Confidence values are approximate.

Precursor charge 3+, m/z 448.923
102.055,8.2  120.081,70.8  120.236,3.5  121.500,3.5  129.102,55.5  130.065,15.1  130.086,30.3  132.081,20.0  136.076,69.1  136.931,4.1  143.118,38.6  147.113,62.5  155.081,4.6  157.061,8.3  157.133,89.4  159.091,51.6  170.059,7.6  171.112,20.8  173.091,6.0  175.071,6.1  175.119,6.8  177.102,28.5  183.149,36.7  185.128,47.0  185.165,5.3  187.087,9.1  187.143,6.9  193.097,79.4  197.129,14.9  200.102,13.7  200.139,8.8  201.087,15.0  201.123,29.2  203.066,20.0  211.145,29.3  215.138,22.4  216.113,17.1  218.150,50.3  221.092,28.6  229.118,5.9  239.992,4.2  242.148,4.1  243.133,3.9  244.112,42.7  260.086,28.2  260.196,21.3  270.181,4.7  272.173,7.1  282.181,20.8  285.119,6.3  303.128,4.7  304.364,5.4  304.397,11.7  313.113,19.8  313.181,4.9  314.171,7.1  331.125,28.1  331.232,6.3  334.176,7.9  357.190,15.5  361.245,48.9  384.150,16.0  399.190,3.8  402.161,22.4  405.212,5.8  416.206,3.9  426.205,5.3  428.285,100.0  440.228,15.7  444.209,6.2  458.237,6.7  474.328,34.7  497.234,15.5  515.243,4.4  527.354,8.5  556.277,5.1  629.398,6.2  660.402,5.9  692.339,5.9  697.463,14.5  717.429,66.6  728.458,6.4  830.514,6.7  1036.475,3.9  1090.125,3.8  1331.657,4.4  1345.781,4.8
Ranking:
1. ALSDGAIGWITLK (high)
Modifications: none; Molecular formula: C62H101N15O18; Calculated monoisotopic mass: 1343.7449 Da; Explained intensity: 36%; Source protein: EF-hand domain-containing protein (PCOR1329_LOCUS14376, A0ABN9QUT7); Protein positions: 1363-1375; Observed mass: 1343.747 Da; Order not shown by the fragments: A1-L2, S3-G5
Interpreted peaks:
mz,ion
147.113,y1
260.196,y2
361.245,y3
474.328,y4
660.402,y5
717.429,y6
830.514,y7
185.128,b2
444.209,b5
515.243,b6
129.102,y1-H2O
130.086,y1-NH3
497.234,b6-H2O
157.133,a2
242.148,int. GAI
260.086,int. SDG
331.125,int. SDGA
357.190,int. IGW
458.237,int. GWIT
159.091,imm. W

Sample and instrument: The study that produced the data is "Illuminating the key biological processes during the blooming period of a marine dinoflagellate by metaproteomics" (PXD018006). Taxonomy: Prorocentrum donghaiense. Metaproteomic comparison of field-collected cells of the bloom-forming marine dinoflagellate Prorocentrum donghaiense at non-bloom, mid-bloom and late-bloom stages, asking how high biomass growth is sustained under low CO2 and inorganic nutrients. The deposited runs appear to be high-pH fractions of peptide samples. Sample details: material: cells (field phytoplankton); setting: coastal sea, dinoflagellate bloom area; extract: tryptic peptides, high-pH reversed-phase fraction. Digestion was done with trypsin. Peptides were fragmented with HCD and the spectra were recorded on Q Exactive HF.